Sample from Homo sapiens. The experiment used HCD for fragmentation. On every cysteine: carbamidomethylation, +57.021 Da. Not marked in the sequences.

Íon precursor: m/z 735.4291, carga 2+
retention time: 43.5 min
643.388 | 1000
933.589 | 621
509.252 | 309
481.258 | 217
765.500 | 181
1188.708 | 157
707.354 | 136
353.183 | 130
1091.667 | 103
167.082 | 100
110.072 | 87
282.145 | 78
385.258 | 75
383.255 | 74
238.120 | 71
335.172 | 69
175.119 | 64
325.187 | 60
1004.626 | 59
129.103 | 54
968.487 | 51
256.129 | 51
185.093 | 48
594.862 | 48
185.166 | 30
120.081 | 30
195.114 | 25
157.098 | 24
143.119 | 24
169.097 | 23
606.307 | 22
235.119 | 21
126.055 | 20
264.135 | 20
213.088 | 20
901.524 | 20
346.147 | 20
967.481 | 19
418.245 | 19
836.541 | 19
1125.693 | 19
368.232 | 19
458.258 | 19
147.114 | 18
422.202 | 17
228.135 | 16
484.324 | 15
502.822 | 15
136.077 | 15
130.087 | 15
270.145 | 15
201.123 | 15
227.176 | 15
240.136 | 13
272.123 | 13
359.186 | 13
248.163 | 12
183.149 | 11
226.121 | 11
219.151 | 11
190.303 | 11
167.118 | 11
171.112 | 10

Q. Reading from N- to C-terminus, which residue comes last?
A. R, that is, arginine.

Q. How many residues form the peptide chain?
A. 15 residues long.

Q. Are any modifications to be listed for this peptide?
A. Modifications to report: none.

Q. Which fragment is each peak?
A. 175.119 -> y(1), 385.258 -> y(3), 484.324 -> y(4), 765.500 -> y(7), 383.255 -> y(7)^2+, 836.541 -> y(8), 933.589 -> y(9), 1004.626 -> y(10), 502.822 -> y(10)^2+, 1091.667 -> y(11), 1188.708 -> y(12), 594.862 -> y(12)^2+, 643.388 -> y(13)^2+, 185.093 -> b(2), 282.145 -> b(3), 368.232 -> y(3)-17, 167.082 -> b(2)-18, 264.135 -> b(3)-18, 157.098 -> a(2), 167.118 -> int PP-28, 169.097 -> int AP, 195.114 -> int PP, 238.120 -> int PSA-18, 240.136 -> int APA, 256.129 -> int PSA, 353.183 -> int PPSA

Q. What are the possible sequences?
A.
1. PSPPSAPAPALVPLR	high

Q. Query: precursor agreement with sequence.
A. Computed m/z 735.4274, giving +2.3 ppm error.

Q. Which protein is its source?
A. Unconventional prefoldin RPB5 interactor 1 (URI1, O94763), residues 12 to 26.

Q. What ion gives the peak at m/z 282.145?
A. The signal at m/z 282.145 corresponds to b(3), namely the first 3 residues (PSP), charge 1+.

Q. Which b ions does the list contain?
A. b2 and b3.